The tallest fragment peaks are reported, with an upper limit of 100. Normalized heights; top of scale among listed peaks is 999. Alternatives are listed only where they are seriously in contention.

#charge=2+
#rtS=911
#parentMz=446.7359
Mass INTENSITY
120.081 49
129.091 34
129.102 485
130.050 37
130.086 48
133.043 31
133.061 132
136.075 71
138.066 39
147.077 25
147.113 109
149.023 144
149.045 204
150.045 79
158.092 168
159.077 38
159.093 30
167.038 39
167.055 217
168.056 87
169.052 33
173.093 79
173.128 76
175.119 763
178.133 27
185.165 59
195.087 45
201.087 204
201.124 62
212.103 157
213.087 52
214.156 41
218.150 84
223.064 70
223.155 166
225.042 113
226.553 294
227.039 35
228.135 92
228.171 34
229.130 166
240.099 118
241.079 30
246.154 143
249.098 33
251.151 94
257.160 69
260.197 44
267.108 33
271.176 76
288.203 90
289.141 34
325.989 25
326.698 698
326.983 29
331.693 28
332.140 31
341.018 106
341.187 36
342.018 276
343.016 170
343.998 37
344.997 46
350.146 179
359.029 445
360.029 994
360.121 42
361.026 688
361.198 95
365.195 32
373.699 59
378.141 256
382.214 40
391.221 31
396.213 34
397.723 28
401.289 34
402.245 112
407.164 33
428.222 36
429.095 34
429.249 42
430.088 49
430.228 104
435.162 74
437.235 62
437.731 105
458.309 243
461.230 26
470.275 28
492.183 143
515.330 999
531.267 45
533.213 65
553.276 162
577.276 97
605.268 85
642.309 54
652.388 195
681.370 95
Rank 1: [Gln->pyro-Glu]-QEHGGIIR 0.99
Modifications: cyclisation to pyroglutamate on the N-terminus | Chemical formula: C38H61N13O12 | Mass error: +1.1 ppm | Backbone bonds with an ion: 7 of 7 | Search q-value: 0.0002 | Stretches of unproven order: none
Annotation:
  515.330 y5
  175.119 y1
  326.698 y6++
  378.141 b3
  458.309 y4
  652.388 y6
  350.146 a3
  158.092 y1-NH3
  492.183 b5
  437.731 prec-H2O++
  577.276 a6
  228.135 internal GGI
  288.203 y2
  605.268 b6
  271.176 y2-NH3
  435.162 b4
  213.087 a2
  382.214 y7-H2O++
  401.289 y3
  407.164 a4
  365.195 internal HGGI
  391.221 y7++
  241.079 b2

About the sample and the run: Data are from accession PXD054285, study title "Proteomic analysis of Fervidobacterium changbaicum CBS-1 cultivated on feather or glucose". The sample originates from Fervidobacterium changbaicum. Comparative shotgun proteomics of the thermophilic bacterium Fervidobacterium changbaicum CBS-1 grown anaerobically on chicken feather or glucose as sole carbon source. Cellular proteome and exoproteome were analysed to find enzymes involved in feather keratin degradation. The digesting enzyme was trypsin. Run on Orbitrap Exploris 480.